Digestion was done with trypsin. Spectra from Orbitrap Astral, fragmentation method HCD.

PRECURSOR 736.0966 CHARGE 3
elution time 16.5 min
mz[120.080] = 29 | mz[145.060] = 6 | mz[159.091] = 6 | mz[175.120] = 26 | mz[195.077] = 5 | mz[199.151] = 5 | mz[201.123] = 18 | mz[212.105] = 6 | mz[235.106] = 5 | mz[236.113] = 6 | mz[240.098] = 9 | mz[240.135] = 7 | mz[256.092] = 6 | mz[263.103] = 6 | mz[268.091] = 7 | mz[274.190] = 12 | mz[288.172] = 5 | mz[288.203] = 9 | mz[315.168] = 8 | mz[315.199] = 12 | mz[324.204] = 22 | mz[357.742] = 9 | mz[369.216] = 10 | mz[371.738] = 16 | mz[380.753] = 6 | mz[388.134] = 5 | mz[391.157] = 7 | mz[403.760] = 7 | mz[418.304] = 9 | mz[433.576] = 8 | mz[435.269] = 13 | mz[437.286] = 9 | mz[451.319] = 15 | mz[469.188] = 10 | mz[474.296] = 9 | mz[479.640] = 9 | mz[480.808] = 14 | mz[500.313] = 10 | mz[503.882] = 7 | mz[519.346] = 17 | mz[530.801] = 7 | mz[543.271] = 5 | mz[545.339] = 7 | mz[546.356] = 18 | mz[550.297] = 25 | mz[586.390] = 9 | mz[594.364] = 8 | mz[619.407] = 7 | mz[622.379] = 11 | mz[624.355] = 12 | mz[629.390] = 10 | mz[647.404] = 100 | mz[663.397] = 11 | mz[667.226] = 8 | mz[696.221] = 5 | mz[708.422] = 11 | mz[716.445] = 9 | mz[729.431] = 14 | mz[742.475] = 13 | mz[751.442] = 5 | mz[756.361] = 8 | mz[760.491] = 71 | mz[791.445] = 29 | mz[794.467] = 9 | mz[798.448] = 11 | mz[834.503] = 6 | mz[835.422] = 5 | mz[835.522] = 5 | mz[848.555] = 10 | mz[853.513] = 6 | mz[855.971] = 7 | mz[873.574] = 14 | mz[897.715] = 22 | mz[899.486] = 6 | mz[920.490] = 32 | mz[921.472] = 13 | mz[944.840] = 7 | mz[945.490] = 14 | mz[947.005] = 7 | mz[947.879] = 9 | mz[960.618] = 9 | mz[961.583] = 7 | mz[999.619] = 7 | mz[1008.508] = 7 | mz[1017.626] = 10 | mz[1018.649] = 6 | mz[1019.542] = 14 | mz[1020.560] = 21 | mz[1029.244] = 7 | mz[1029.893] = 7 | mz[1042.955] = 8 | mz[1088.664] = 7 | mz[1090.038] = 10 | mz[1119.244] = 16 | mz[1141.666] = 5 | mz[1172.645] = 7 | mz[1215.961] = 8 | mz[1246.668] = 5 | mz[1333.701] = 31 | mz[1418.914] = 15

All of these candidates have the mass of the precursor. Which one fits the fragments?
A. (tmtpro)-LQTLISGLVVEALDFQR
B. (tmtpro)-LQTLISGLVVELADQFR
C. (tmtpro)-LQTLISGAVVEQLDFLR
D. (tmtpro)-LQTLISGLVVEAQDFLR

C fits best. b and y ion matches: 10 for A, 10 for B, 17 for C and 13 for D.

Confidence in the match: confident
Peaks accounted for: 647.40 = b3, 760.49 = b4, 920.49 = y7, 1333.70 = y12, 120.08 = F immonium, 791.45 = y6, 175.12 = y1, 550.30 = y4, 546.36 = b2, 201.12 = internal IS, 873.57 = b5, 1019.54 = y8, 435.27 = y3, 742.48 = b4-H2O, 629.39 = b3-H2O, 1017.63 = b7, 418.30 = b1, 288.20 = y2, 960.62 = b6, 315.17 = internal SGAV, 619.41 = a3, 999.62 = b7-H2O, 1088.66 = b8, 1172.65 = y10-NH3, 145.06 = internal SG, 263.10 = internal DF, 1246.67 = y11, 235.11 = internal DF-CO